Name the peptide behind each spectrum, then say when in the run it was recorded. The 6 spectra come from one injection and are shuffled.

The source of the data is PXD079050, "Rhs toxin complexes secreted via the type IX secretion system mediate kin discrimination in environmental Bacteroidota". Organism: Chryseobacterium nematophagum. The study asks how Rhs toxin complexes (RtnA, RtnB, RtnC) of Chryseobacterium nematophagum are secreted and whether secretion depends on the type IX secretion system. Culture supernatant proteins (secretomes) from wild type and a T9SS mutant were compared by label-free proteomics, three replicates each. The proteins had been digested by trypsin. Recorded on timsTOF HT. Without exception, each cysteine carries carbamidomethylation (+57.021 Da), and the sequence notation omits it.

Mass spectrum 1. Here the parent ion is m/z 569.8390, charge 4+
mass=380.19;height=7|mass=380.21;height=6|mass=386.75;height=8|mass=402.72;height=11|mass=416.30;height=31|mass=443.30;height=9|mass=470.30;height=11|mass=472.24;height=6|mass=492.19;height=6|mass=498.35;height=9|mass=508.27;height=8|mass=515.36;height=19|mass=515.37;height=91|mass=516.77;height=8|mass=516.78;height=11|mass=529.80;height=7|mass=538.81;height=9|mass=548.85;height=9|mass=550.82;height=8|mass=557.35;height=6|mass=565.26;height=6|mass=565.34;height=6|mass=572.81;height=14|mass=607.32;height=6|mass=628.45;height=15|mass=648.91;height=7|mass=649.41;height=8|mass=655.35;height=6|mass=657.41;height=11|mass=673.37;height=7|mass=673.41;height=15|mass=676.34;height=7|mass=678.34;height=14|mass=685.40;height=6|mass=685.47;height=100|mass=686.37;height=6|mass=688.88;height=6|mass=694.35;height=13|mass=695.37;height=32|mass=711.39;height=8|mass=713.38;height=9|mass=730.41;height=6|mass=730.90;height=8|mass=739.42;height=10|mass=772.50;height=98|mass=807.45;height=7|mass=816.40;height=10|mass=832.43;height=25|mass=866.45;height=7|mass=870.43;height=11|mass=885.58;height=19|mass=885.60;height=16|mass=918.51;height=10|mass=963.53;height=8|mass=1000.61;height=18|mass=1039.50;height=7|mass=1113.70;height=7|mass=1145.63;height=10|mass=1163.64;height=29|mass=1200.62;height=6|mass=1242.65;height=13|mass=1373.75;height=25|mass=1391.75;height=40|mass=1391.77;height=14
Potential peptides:
1. EVKDIQHISILDLSGIVIKR (confident)
Matched peaks: 386.75 -> y7++ | 416.30 -> y3 | 443.30 -> y8++ | 472.24 -> b4 | 515.37 -> y4 | 516.77 -> b9-H2O++ | 557.35 -> y10++ | 565.34 -> precursor-H2O++++ | 628.45 -> y5 | 648.91 -> y12-NH3++ | 649.41 -> y12-NH3++ isotope | 657.41 -> y12++ | 685.47 -> y6 | 695.37 -> b6-H2O | 713.38 -> b6 | 772.50 -> y7 | 832.43 -> b7-H2O | 885.60 -> y8 | 963.53 -> b8 | 1000.61 -> y9 | 1113.70 -> y10 | 1145.63 -> b10-H2O | 1163.64 -> b10 | 1373.75 -> b12-H2O | 1391.75 -> b12
tR = 50.2 min

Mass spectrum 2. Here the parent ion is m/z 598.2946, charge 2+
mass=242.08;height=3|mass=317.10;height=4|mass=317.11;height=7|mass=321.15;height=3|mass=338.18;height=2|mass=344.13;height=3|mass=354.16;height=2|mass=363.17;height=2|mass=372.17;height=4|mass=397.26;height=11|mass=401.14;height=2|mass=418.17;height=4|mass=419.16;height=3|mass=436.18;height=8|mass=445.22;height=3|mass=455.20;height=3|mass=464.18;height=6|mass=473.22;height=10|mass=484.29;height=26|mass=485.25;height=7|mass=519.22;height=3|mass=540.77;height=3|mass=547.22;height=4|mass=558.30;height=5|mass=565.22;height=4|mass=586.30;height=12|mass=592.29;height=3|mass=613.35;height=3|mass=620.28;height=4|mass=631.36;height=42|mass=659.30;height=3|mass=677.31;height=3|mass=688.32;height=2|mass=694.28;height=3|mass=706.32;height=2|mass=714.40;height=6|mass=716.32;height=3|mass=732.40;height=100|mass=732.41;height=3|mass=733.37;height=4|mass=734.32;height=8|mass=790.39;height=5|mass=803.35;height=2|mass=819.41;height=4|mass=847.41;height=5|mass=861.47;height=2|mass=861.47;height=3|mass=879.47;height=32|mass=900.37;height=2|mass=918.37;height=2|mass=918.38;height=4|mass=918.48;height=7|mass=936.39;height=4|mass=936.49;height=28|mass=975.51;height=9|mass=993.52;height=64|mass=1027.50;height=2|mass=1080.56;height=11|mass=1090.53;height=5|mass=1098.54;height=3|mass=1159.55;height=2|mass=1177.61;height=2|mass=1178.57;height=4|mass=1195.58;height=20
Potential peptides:
1. DSGGFTFSHIK (confident)
Matched peaks: 242.08 -> b3-H2O | 317.11 -> b4 | 354.16 -> internal-FSH-H2O | 363.17 -> internal-GGFT | 372.17 -> internal-FSH | 397.26 -> y3 | 436.18 -> a5 | 464.18 -> b5 | 473.22 -> internal-TFSH | 484.29 -> y4 | 485.25 -> internal-FSHI | 540.77 -> y10++ | 547.22 -> b6-H2O | 565.22 -> b6 | 613.35 -> y5-H2O | 631.36 -> y5 | 694.28 -> b7-H2O | 714.40 -> y6-H2O | 732.40 -> y6 | 861.47 -> y7-H2O | 879.47 -> y7 | 918.38 -> b9-H2O | 918.48 -> y8-H2O | 936.39 -> b9 | 936.49 -> y8 | 975.51 -> y9-H2O | 993.52 -> y9 | 1080.56 -> y10 | 1195.58 -> precursor
tR = 32.6 min

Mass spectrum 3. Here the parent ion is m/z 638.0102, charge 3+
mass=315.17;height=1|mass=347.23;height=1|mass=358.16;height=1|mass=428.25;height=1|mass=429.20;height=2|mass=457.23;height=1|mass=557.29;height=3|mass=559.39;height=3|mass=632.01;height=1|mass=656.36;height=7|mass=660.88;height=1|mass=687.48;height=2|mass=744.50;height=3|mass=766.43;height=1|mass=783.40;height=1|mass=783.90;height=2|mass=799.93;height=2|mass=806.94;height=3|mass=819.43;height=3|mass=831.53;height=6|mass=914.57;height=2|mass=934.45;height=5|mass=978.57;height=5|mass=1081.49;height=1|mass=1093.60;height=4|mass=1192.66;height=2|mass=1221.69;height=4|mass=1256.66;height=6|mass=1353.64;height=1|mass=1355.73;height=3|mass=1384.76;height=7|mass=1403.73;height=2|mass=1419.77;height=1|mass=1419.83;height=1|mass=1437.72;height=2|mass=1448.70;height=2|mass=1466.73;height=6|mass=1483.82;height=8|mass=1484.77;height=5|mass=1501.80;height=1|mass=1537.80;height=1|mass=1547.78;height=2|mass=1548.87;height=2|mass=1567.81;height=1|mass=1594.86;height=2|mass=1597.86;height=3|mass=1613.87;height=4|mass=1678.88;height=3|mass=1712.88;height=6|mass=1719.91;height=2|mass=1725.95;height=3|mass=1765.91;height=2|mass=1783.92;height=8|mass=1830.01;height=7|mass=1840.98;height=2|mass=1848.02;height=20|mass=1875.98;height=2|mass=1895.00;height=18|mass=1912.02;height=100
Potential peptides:
1. KADIEVYDM[Oxidation]SGKLVISK (confident)
Matched peaks: 315.17 -> b3 | 347.23 -> y3 | 358.16 -> internal-DIE | 428.25 -> b4 | 429.20 -> internal-ADIE | 457.23 -> internal-DIEV | 557.29 -> b5 | 559.39 -> y5 | 632.01 -> precursor-H2O+++ | 656.36 -> b6 | 687.48 -> y6 | 744.50 -> y7 | 783.40 -> b14++ | 783.90 -> b14++ isotope | 819.43 -> b7 | 831.53 -> y8 | 914.57 -> y9-CH4SO | 934.45 -> b8 | 978.57 -> y9 | 1081.49 -> b9 | 1093.60 -> y10 | 1192.66 -> y11-CH4SO | 1256.66 -> y11 | 1353.64 -> b12 | 1355.73 -> y12 | 1448.70 -> b13-H2O | 1466.73 -> b13 | 1484.77 -> y13 | 1501.80 -> b14-CH4SO | 1547.78 -> b14-H2O | 1597.86 -> y14 | 1678.88 -> b15 | 1712.88 -> y15 | 1765.91 -> b16 | 1783.92 -> y16 | 1912.02 -> precursor
tR = 33.2 min

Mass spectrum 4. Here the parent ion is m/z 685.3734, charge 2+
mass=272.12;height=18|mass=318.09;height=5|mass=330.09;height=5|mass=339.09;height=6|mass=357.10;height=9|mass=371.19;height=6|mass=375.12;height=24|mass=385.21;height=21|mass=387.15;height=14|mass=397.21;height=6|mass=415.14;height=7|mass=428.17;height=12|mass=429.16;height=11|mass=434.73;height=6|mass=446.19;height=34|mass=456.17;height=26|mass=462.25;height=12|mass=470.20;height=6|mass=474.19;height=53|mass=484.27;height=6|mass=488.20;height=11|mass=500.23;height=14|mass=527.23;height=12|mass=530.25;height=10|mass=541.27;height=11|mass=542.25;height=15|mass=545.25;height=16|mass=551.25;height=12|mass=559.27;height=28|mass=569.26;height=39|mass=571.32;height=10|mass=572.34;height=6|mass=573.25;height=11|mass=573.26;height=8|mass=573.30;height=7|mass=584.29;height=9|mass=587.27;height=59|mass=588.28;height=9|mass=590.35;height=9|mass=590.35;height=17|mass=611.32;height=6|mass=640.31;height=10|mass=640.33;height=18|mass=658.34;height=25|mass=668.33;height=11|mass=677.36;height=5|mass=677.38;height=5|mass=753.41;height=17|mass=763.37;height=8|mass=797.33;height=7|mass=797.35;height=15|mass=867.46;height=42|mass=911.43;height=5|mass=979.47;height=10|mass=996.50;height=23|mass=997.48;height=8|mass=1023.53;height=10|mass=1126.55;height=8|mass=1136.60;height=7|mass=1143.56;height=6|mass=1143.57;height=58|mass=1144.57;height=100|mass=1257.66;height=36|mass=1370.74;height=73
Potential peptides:
1. LLFENYKDISK (confident)
Matched peaks: 462.25 -> y4 | 572.34 -> y5-H2O | 590.35 -> y5 | 753.41 -> y6 | 763.37 -> b6-NH3 | 867.46 -> y7 | 979.47 -> y8-NH3 | 996.50 -> y8 | 1023.53 -> b8 | 1126.55 -> y9-NH3 | 1136.60 -> b9 | 1143.57 -> y9
tR = 35.8 min

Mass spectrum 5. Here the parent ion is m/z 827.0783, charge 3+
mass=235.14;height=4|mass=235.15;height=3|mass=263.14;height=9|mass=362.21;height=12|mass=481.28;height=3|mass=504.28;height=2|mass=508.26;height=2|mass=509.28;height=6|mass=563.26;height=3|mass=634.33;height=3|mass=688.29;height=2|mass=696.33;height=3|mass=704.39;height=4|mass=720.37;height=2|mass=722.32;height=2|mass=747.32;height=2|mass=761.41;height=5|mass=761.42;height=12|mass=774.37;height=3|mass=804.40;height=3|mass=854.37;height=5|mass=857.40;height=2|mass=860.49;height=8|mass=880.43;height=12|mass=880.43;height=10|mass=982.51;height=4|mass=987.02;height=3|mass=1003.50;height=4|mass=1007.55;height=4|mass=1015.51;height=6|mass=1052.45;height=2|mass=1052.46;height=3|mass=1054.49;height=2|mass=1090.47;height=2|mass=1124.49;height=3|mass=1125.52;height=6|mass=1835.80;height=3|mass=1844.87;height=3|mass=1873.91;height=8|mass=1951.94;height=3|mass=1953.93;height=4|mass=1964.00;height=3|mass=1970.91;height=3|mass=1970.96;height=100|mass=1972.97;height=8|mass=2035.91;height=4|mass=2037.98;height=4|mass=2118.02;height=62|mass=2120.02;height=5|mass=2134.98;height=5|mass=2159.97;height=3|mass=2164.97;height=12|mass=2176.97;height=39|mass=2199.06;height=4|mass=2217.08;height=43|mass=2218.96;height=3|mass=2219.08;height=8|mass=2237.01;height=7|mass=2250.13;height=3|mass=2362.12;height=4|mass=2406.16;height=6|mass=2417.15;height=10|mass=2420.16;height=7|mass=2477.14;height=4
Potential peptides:
1. YVVFPNPTYDEFFVGNIDKSK (confident)
Matched peaks: 235.14 -> a2 | 263.14 -> b2 | 362.21 -> b3 | 481.28 -> a4 | 504.28 -> y9++ | 509.28 -> b4 | 704.39 -> y6 | 720.37 -> b6 | 761.42 -> y7 | 860.49 -> y8 | 880.43 -> y15++ | 1007.55 -> y9 | 1873.91 -> y16 | 1953.93 -> y17-NH3 | 1970.96 -> y17 | 2118.02 -> b18 | 2199.06 -> y19-H2O | 2217.08 -> y19
tR = 55.4 min

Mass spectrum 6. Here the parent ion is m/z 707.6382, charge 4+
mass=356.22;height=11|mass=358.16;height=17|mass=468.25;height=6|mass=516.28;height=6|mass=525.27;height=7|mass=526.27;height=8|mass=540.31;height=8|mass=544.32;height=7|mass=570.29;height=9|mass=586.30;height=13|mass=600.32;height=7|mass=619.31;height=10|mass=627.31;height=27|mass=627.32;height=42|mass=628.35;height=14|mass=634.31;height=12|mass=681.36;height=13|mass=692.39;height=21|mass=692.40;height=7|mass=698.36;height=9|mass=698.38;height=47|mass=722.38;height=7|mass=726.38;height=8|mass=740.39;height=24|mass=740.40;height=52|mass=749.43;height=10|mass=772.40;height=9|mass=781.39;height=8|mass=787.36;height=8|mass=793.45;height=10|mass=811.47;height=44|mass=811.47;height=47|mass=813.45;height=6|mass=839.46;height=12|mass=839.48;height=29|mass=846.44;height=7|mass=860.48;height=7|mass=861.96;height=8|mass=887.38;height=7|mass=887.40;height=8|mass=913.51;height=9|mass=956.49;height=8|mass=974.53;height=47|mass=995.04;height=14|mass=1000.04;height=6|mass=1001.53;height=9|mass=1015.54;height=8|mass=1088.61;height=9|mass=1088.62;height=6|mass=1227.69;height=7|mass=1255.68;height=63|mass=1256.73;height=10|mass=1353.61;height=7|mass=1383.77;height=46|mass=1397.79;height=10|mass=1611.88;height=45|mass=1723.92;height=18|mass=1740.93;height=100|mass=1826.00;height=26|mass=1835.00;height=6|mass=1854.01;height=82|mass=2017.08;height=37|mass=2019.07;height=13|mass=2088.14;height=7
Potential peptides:
1. IKNPSSALYLEDLKPGVYVITFTMK (confident)
Matched peaks: 356.22 -> b3 | 358.16 -> internal-LED | 526.27 -> y4 | 540.31 -> b5 | 544.32 -> b10++ | 600.32 -> b11-NH3++ | 619.31 -> internal-PSSALY | 627.32 -> y5 | 628.35 -> y11++ | 681.36 -> b7-NH3 | 692.39 -> y12++ | 698.38 -> b7 | 722.38 -> y6-H2O | 740.40 -> y6 | 793.45 -> b8-H2O | 811.47 -> b8 | 839.48 -> y7 | 861.96 -> y15-H2O++ | 913.51 -> b17++ | 974.53 -> b9 | 995.04 -> b18++ | 1000.04 -> y17-H2O++ | 1255.68 -> y11 | 1383.77 -> y12 | 1611.88 -> y14 | 1723.92 -> y15-NH3 | 1740.93 -> y15 | 1826.00 -> b17 | 1854.01 -> y16 | 2017.08 -> y17 | 2088.14 -> b19
tR = 57.2 min